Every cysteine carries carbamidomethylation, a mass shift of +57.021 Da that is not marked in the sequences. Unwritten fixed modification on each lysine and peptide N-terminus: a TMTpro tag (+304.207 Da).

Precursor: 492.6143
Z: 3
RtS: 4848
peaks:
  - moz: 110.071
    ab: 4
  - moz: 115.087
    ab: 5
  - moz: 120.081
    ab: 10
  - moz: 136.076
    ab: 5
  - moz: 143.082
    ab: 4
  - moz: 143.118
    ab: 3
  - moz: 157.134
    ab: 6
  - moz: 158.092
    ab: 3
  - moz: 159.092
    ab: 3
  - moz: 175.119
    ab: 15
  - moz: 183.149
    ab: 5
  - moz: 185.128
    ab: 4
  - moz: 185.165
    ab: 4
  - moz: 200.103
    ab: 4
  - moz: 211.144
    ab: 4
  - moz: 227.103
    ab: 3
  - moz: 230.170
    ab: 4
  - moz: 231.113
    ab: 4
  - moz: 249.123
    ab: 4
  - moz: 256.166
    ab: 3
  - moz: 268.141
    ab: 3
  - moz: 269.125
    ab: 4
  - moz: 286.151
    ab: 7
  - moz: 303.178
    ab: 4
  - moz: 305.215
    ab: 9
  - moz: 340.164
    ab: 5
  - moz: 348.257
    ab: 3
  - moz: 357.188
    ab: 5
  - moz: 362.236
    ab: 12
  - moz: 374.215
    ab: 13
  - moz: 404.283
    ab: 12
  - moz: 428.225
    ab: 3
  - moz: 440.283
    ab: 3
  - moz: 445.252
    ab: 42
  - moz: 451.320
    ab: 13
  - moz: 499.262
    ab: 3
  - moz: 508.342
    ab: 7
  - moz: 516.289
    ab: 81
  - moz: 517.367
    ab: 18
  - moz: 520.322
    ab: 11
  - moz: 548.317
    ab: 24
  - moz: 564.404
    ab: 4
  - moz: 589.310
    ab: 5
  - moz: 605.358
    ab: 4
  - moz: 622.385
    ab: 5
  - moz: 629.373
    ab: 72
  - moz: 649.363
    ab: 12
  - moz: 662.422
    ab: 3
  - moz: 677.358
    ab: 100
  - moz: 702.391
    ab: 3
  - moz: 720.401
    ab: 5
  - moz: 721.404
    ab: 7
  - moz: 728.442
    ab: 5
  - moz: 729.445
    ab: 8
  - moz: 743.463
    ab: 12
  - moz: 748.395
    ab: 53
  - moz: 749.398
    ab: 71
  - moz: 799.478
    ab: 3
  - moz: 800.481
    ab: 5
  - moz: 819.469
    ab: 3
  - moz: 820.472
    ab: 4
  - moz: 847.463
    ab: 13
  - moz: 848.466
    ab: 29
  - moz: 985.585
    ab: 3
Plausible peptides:
  GWEAVLAAAQR: 99%
Explained intensity: 65%; Cleavages seen: 10 of 10; Source protein: Reticulophagy regulator 2 (Retreg2, Q3MHU5)
Annotated peaks:
m/z 115.09: internal AA-CO
m/z 143.08: internal AA
m/z 157.13: internal LA-CO
m/z 158.09: y1-NH3
m/z 159.09: imm(W)
m/z 175.12: y1
m/z 185.13: internal LA
m/z 200.10: internal AQ
m/z 256.17: internal LAA
m/z 286.15: y2-NH3
m/z 303.18: y2
m/z 305.22: tag ion
m/z 357.19: y3-NH3
m/z 362.24: b1
m/z 374.22: y3
m/z 428.23: y4-NH3
m/z 445.25: y4
m/z 499.26: y5-NH3
m/z 516.29: y5
m/z 520.32: a2
m/z 548.32: b2
m/z 629.37: y6
m/z 649.36: a3
m/z 677.36: b3
m/z 720.40: a4
m/z 728.44: y7
m/z 748.40: b4
m/z 799.48: y8
m/z 819.47: a5
m/z 847.46: b5

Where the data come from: Derived from Rattus norvegicus. The sample: material: hippocampus; time: young adult (8 weeks old at start); tmt mix: ethanol gavage and water gavage rats; fraction: 10. The enzyme used for digestion was trypsin. Spectrometer: Q Exactive HF.